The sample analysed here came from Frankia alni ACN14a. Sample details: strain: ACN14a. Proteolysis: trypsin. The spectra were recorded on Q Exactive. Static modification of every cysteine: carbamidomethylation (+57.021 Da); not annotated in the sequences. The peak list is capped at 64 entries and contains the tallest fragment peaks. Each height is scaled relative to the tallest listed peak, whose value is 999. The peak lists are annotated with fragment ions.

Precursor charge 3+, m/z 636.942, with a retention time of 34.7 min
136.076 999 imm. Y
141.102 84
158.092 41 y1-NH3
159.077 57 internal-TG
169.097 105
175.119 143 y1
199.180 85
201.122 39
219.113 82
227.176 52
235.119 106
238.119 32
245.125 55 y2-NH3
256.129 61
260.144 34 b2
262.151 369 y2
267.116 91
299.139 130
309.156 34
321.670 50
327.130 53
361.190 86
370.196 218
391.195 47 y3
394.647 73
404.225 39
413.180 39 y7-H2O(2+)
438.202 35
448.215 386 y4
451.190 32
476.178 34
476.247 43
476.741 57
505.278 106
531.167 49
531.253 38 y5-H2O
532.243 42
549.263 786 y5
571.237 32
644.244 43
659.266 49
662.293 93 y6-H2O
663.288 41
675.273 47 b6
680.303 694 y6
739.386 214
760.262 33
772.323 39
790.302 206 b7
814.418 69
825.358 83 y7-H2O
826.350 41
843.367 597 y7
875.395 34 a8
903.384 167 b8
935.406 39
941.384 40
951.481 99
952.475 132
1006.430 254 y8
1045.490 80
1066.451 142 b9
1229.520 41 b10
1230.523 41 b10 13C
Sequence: MKDGQDDIYYMTGESR
Conf.: 0.99
PTMs: none
Elemental formula: C79H121N21O30S2
Calculated monoisotopic mass: 1907.8030 Da
Share of listed intensity explained: 66%
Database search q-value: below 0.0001
Taxon: Frankia alni